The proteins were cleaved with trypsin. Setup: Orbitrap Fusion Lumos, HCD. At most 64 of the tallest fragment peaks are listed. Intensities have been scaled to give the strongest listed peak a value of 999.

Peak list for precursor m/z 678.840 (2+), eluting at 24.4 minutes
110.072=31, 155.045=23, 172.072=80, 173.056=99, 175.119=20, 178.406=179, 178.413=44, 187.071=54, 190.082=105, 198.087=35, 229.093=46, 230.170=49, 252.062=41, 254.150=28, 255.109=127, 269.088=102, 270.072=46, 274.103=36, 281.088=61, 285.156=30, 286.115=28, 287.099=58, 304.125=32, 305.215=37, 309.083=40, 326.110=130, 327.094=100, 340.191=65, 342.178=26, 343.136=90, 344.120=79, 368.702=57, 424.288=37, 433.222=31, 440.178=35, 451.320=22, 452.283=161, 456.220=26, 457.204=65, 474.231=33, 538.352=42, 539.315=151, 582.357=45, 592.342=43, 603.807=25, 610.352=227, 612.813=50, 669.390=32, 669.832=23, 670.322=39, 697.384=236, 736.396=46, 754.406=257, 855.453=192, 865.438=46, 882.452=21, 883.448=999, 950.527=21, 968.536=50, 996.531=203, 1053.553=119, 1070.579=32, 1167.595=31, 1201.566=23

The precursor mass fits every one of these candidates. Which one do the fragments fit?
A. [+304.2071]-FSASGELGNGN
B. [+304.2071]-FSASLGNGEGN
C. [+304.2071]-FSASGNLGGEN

Answer: A

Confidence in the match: very high, 99%
Fragment assignments: y2-H2O 172.072; y2-NH3 173.056; int. GE 187.071; y2 190.082; int. GNG 229.093; int. SGE 274.103; int. LGN 285.156; y3-H2O 286.115; y3-NH3 287.099; y3 304.125; cleaved tag 305.215; int. LGNG 342.178; y4-H2O 343.136; y4-NH3 344.120; a1 424.288; b1 452.283; y5-NH3 457.204; y5 474.231; b2 539.315; a3 582.357; b3-H2O 592.342; b3 610.352; a4 669.390; p-H2O²⁺ 669.832; p-NH3²⁺ 670.322; b4 697.384; b5-H2O 736.396; b5 754.406; a6 855.453; b6-H2O 865.438; b6 883.448; a7 968.536; b7 996.531; b8 1053.553; b9 1167.595